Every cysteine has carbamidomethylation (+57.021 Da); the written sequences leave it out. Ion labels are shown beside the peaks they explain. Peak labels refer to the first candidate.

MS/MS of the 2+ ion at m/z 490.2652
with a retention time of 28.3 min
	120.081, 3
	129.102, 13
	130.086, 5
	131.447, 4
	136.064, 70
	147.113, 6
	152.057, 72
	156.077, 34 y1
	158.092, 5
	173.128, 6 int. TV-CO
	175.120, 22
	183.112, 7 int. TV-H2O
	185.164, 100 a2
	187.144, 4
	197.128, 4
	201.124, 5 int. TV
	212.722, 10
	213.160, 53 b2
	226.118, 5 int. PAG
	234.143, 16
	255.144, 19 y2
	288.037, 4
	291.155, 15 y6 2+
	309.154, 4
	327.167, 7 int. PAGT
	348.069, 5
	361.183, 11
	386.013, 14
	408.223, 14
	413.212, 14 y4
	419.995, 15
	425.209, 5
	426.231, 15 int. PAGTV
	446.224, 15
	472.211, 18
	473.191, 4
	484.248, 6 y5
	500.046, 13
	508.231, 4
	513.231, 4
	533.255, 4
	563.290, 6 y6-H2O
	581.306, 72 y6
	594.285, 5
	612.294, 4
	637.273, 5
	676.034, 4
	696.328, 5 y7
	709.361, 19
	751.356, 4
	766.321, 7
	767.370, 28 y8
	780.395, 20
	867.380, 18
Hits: {"VLADPAGTVH": "99%"}
PTMs: none
Elemental formula: C43H70N12O14
Theoretical neutral mass: 978.5134 Da
Bonds covered: 7 of 9
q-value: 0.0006
Protein match: UPF0173 metal-dependent hydrolase BruAb2_0628 (BruAb2_0628, Q577Z5)
Order not shown by the fragments: V1-L2, G7-T8

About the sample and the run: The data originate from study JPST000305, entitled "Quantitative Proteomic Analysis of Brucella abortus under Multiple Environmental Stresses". The sample under study is from Brucella abortus. Sample conditions: strain: 104-M; material: cells. The proteins had been digested by trypsin. Instrument | Q Exactive.